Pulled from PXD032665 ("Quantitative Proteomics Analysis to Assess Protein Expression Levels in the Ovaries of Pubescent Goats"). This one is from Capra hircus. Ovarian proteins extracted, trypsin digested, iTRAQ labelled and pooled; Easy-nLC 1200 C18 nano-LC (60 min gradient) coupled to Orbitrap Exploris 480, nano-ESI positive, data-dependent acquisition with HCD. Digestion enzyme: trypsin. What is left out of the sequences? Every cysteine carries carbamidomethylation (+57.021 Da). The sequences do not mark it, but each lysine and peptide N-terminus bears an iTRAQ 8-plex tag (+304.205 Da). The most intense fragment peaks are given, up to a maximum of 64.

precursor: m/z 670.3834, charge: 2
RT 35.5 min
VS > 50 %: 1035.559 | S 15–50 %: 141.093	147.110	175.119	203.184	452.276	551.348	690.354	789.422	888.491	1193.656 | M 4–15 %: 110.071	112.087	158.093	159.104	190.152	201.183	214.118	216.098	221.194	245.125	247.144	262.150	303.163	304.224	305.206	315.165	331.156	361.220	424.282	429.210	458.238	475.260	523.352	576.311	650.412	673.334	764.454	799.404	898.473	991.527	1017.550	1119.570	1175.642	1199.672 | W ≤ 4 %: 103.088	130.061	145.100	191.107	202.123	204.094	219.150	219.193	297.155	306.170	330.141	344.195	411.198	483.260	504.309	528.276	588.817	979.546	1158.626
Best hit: FVVNTNVSR 99%
Intensity explained: 40% | Protein: Macrophage migration inhibitory factor (A0A8C2RC33) | Position in protein: 4-12 | Specificity: one end was not made by the enzyme | Order not shown by the fragments: none
Fragment ions:
y1	175.119
y2	262.150
y3	361.220
y4	475.260
y5	576.311
y6	690.354
y7	789.422
y8	888.491
b1	452.276
b2	551.348
b3	650.412
b4	764.454
b6	979.546
y1-NH3	158.093
y2-NH3	245.125
y3-NH3	344.195
y4-NH3	458.238
y6-NH3	673.334
a1	424.282
a2	523.352
internal VNT-H2O	297.155
internal VNT	315.165
internal NTN	330.141
internal VNTN	429.210
imm R-NH3	112.087